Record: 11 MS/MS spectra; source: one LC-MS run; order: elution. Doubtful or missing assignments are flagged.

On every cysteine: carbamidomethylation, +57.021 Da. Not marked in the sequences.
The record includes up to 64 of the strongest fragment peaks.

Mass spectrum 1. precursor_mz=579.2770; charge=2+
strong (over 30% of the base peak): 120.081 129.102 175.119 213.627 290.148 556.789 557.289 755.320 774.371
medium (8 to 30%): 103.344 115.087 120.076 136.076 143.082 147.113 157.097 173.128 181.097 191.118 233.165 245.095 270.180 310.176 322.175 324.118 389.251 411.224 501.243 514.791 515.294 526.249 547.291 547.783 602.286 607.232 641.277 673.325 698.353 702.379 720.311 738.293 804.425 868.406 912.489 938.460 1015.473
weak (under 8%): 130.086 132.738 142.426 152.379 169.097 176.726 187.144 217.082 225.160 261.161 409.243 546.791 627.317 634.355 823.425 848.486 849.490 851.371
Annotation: y1 (147.113); y3 (411.224); y4 (526.249); y5 (641.277); y6 (755.320); y7 (868.406); y8 (1015.473); b2 (143.082); b3 (290.148); y1-H2O (129.102); y1-NH3 (130.086); y6-NH3 (738.293); y7-NH3 (851.371); a2 (115.087); imm F (120.081); imm Y (136.076)
Ranked matches:
#1 AAFLNN(+0.98)DYTK | very high
Mass error: -0.5 ppm; Bond coverage: 7 of 9; Residues the ladder does not order: Y8-T9

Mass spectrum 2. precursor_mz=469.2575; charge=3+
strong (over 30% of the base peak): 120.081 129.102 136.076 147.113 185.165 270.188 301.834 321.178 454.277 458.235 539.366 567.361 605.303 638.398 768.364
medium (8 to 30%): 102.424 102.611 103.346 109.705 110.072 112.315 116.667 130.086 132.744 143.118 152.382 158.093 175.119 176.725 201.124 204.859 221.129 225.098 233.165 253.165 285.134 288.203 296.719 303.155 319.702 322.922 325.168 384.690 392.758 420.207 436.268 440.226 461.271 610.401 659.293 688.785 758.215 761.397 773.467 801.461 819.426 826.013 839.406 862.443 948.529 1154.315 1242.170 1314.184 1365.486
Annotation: none
Ranked matches: not identified

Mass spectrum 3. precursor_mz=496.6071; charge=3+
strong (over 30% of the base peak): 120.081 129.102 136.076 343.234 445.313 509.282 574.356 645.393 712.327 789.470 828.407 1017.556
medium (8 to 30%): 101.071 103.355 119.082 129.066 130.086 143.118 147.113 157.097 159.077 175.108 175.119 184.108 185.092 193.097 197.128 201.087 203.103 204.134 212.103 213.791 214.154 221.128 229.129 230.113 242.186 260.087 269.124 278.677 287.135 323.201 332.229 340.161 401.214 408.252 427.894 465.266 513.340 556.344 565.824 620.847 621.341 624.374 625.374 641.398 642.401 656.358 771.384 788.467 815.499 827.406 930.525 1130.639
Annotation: y1 (147.113); y6 (645.393); y6++ (323.201); y8 (815.499); y8++ (408.252); y1-H2O (129.102); y1-NH3 (130.086); y2-H2O (242.186); y5-H2O (513.340); a1 (101.071); a2 (214.154)
Ranked matches:
#1 QLADENGINLASIK via the M+2 peak | low
#2 QLADEN(+0.98)GINLASIK via the M+1 peak | very low
A deamidated peptide is hard to tell from a heavier isotope of the unmodified one.

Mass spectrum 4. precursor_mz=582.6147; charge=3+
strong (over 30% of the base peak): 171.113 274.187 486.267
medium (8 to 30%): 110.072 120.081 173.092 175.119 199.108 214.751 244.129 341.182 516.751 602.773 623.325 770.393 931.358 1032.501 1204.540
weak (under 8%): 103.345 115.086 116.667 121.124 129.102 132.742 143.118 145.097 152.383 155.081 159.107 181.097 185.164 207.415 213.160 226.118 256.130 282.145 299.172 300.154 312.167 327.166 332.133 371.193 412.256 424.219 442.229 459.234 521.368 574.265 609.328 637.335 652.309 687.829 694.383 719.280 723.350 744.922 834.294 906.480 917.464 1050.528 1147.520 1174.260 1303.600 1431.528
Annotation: y1 (175.119); y3++ (226.118); y11 (1303.600); y11++ (652.309); y12++ (687.829); y13++ (723.350); b3 (300.154); b4 (371.193); b5 (442.229); b8 (770.393); b3-H2O (282.145); b5-H2O (424.219); imm H (110.072); imm F (120.081)
Ranked matches:
#1 EGLAAAEKHSEGNFER via the M+1 peak | moderate

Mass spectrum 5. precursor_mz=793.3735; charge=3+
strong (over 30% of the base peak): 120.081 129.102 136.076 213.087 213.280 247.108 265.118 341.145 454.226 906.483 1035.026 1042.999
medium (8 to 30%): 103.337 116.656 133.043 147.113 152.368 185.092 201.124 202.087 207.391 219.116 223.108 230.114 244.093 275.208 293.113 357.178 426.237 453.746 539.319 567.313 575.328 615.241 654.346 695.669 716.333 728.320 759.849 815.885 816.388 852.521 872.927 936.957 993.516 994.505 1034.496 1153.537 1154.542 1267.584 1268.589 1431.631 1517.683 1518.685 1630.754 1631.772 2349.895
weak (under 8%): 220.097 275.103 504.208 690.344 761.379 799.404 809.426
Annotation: y1 (147.113); y2 (275.208); y4 (575.328); y6 (809.426); y7 (906.483); y7++ (453.746); y8 (993.516); y9 (1153.537); y10 (1268.589); y11 (1431.631); y11++ (716.333); y12 (1518.685); y12++ (759.849); y13 (1631.772); y13++ (816.388); y14++ (872.927); y15++ (936.957); y17++ (1042.999); y17+++ (695.669); b2 (293.113); y1-H2O (129.102); y17-NH3++ (1034.496); b2-H2O (275.103); b5-H2O (615.241); b6-H2O (728.320); a2 (265.118); int SP (185.092); int LS (201.124); int PD (213.087); int DQ (244.093); int PDQ (341.145); int DQL (357.178); int YPDQ (504.208); int PDQLL (567.313); int PDQLLS (654.346); imm F (120.081); imm C(cam) (133.043); imm Y (136.076); y9 isotope (1154.542)
Ranked matches:
#1 EYPDQLLSYN(+0.98)CSPSFNWKK via the M+1 peak | high
Bond coverage: 14 of 18; Residues the ladder does not order: E1-Y2, P3-D4, S14-F15, N16-W17

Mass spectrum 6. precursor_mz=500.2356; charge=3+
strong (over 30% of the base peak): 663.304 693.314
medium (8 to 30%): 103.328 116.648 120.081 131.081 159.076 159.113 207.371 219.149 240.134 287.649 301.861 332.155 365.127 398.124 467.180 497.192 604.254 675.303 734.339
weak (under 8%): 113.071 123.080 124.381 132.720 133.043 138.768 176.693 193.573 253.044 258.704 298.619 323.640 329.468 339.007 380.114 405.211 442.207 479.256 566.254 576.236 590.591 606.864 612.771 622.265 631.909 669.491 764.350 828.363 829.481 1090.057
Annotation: none
Ranked matches: unassigned

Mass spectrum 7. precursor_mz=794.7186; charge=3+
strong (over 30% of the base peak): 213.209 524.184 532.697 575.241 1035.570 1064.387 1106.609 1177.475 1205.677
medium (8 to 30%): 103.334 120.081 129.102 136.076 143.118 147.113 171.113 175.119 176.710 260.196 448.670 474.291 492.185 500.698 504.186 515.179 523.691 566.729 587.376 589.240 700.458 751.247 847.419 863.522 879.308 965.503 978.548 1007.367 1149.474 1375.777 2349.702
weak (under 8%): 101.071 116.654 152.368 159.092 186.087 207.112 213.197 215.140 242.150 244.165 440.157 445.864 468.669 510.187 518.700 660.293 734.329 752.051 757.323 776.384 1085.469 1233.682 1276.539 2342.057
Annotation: none
Ranked matches: unassigned

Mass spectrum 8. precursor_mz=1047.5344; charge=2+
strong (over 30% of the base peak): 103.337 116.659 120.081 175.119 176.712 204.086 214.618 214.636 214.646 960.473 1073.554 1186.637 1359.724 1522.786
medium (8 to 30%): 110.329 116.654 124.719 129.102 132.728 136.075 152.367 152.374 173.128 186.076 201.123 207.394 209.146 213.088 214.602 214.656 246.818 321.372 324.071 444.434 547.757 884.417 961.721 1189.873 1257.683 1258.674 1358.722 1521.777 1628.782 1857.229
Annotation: y1 (175.119); y9 (960.473); y10 (1073.554); y11 (1186.637); y12 (1257.683); y13 (1358.722); y14 (1521.777); b2 (201.123); a2 (173.128); imm Y (136.075); y13 isotope (1359.724); y14 isotope (1522.786)
Ranked matches:
#1 SLEQNYTAILGQLGEDVSR via the M+1 peak | high
Bond coverage: 8 of 18; Residues the ladder does not order: S1-L2, E3-N5, G11-S18

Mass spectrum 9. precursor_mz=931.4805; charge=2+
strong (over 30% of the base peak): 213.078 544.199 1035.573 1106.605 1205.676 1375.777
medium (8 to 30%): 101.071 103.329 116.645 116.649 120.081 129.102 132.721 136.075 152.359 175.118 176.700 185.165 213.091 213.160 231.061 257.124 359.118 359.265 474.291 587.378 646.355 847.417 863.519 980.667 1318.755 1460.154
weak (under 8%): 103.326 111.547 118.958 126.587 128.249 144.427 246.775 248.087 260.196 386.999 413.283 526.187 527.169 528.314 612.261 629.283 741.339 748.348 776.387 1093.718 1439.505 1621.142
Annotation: none
Ranked matches: no peptide assigned

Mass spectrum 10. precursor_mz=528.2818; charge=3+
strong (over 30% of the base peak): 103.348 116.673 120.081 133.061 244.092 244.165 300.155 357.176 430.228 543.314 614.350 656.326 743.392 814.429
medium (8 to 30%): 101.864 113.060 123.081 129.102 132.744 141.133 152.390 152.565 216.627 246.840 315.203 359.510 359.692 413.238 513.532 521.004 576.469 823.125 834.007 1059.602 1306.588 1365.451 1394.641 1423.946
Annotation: none
Ranked matches: no reliable match

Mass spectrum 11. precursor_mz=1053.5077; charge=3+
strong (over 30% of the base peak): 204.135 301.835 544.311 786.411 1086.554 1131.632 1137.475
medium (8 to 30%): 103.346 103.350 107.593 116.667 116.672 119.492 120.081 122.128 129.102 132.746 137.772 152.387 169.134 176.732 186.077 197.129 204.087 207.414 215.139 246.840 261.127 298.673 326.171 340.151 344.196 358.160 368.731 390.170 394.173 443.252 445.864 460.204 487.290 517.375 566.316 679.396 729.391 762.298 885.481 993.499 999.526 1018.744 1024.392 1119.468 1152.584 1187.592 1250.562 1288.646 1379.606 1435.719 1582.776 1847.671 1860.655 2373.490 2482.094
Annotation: y2 (204.135); y5 (487.290); y6 (544.311); y8 (729.391); y9 (786.411); y10 (885.481); y11 (999.526); y12 (1086.554); y13 (1187.592); y14 (1288.646); y15 (1435.719); y16 (1582.776); b2 (261.127); b3 (390.170); b6 (762.298); b8 (1024.392); b9 (1137.475); b10 (1250.562); b11 (1379.606); y1-H2O (129.102); b2-CH4SO (197.129); b3-CH4SO (326.171); b9-H2O (1119.468); int PVF (344.196); imm F (120.081)
Ranked matches:
#1 M(+15.99)LEEQDFDLIEPVFFTTSNVGGQGPSVGK via the M+1 peak | very high
Bond coverage: 19 of 28; Residues the ladder does not order: M1-L2, E4-D6, F7-D8, P12-V13, G22-Q23, P25-V27, G28-K29

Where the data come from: The protease here was trypsin. Source instrument: Q Exactive HF.